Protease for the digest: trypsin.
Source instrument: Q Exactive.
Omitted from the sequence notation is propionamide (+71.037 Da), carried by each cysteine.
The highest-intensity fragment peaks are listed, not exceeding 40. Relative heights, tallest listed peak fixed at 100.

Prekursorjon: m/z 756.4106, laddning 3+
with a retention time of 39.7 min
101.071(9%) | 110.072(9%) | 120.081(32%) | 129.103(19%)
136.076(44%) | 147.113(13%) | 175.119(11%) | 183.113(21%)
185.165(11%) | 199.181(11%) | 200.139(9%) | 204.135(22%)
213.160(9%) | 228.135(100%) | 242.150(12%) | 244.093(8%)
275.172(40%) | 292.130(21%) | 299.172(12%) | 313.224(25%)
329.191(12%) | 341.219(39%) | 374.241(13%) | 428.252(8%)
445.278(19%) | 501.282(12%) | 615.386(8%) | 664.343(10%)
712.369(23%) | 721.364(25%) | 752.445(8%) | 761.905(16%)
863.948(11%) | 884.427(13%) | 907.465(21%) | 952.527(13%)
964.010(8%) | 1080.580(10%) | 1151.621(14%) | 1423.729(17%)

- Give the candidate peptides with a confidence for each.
  1) GAVILSGFVGSQAQAEHAVAVAGK | 99%

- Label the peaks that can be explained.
  a(2) (101.07), imm(H) (110.07), imm(F) (120.08), y(1)-H2O (129.10), y(1) (147.11), int VI-CO (185.17), a(3) (200.14), y(2) (204.14), int VI (213.16), b(3) (228.14), int AVA (242.15), y(3) (275.17), int SGF (292.13), int AVAG (299.17), a(4) (313.22), b(4) (341.22), y(4) (374.24), y(5)-NH3 (428.25), y(5) (445.28), y(7) (615.39), y(15)^2 (712.37), y(8) (752.45), y(16)^2 (761.91), y(18)^2 (863.95), y(19)^2 (907.47), y(10) (952.53), y(20)^2 (964.01), y(11) (1080.58), y(12) (1151.62), y(15) (1423.73)

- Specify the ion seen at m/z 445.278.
  m/z 445.278 represents y(5), namely the last 5 residues (AVAGK), charge 1+.